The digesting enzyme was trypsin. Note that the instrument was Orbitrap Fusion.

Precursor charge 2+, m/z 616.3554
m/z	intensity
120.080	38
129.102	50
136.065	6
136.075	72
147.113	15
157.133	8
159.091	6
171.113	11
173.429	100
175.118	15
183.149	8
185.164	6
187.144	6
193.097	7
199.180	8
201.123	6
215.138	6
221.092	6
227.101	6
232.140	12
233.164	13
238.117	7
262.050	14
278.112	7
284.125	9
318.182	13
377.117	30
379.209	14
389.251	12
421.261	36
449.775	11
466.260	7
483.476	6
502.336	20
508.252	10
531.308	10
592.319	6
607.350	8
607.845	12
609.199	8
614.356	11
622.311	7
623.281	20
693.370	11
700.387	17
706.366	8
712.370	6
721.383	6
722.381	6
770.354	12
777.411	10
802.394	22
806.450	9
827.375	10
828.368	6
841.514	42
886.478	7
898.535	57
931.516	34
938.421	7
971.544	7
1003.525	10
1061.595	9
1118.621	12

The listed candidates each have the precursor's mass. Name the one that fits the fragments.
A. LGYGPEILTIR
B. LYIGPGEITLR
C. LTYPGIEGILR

A fits best. The matched b and y ions number 11 for A, 4 for B and 3 for C.

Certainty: secure
Peak identities: 175.118 [y1], 389.251 [y3], 502.336 [y4], 841.514 [y7], 421.261 [y7++], 898.535 [y8], 449.775 [y8++], 1061.595 [y9], 531.308 [y9++], 1118.621 [y10], 171.113 [b2], 712.370 [b7-H2O], 607.350 [p-H2O++], 607.845 [p-NH3++], 278.112 [internal GYG], 284.125 [internal GPE], 136.075 [imm(Y)]